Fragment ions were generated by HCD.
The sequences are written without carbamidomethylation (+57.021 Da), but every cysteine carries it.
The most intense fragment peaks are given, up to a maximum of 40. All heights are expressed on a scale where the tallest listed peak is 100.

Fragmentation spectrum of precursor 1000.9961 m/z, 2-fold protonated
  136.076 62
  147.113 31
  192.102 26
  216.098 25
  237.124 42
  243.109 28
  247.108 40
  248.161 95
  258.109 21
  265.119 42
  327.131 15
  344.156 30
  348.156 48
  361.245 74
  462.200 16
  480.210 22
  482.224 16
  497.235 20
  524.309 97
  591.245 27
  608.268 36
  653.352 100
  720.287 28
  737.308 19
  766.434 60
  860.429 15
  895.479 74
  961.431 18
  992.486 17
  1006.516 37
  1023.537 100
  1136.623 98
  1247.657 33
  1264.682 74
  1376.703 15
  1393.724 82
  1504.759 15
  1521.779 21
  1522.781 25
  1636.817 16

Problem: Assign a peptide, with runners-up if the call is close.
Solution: YTTNQEQLQEIEYLTK
Match probability: 99%
Next best: none in contention

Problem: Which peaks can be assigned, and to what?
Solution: 136.076 -> Y immonium, 147.113 -> y1, 216.098 -> internal-TN, 237.124 -> a2, 243.109 -> internal-NQ, 247.108 -> b2-H2O, 248.161 -> y2, 258.109 -> internal-QE, 265.119 -> b2, 344.156 -> internal-TNQ, 348.156 -> b3-H2O, 361.245 -> y3, 462.200 -> b4-H2O, 480.210 -> b4, 524.309 -> y4, 591.245 -> b5-NH3, 608.268 -> b5, 653.352 -> y5, 720.287 -> b6-NH3, 737.308 -> b6, 766.434 -> y6, 860.429 -> y14-NH3++, 895.479 -> y7, 961.431 -> b8-NH3, 992.486 -> parent-NH3++, 1006.516 -> y8-NH3, 1023.537 -> y8, 1136.623 -> y9, 1247.657 -> y10-NH3, 1264.682 -> y10, 1376.703 -> y11-NH3, 1393.724 -> y11, 1504.759 -> y12-NH3, 1521.779 -> y12, 1522.781 -> y12 M+1

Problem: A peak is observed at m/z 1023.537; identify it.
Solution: m/z 1023.537 represents y8, namely the last 8 residues (QEIEYLTK), charge 1+.

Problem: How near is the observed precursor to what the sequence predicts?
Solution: The theoretical value, m/z 1000.9942, yields a relative error of +1.9 ppm.

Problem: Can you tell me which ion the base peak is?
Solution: At m/z 653.352 the ion is y5, which denotes the last 5 residues (EYLTK), charge 1+.